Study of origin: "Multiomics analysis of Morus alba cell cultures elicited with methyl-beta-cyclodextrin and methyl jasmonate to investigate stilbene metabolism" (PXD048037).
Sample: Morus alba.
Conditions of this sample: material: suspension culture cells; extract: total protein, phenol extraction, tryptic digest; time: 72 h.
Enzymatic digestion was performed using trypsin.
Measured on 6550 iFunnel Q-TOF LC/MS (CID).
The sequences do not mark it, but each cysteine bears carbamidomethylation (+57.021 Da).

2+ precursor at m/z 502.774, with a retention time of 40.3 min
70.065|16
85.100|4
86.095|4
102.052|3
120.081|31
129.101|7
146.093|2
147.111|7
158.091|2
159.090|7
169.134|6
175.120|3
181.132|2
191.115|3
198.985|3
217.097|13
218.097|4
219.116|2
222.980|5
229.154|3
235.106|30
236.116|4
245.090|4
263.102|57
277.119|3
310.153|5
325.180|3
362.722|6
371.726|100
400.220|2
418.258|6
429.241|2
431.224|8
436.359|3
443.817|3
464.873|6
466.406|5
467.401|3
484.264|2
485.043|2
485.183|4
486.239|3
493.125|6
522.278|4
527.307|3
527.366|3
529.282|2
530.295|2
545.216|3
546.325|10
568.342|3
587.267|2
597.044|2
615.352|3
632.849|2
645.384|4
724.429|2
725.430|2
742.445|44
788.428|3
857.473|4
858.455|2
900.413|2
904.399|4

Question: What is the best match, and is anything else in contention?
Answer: FS(fo)PVQGTLK (0.90)

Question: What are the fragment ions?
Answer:
70.065,imm. P
86.095,imm. L/I
120.081,imm. F
129.101,y1-H2O
147.111,y1
235.106,a2
245.090,b2-H2O
263.102,b2
362.722,y7-H2O++
371.726,y7++
400.220,QGTL internal
418.258,y4
429.241,y8++
546.325,y5
645.384,y6
724.429,y7-H2O
725.430,y7-NH3
742.445,y7
857.473,y8

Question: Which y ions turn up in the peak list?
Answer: y1, y4, y5, y6, y7 and y8.

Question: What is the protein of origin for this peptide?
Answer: Epidermis-specific secreted glycoprotein EP1 (L484_018658, W9S9U6, Morus notabilis), residues 223 to 231; the same sequence is also encoded elsewhere (other genes: 1).

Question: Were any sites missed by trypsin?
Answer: None present.

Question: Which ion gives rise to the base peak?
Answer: The ion y7++ accounts for m/z 371.726: the last 7 residues (PVQGTLK), charge 2+.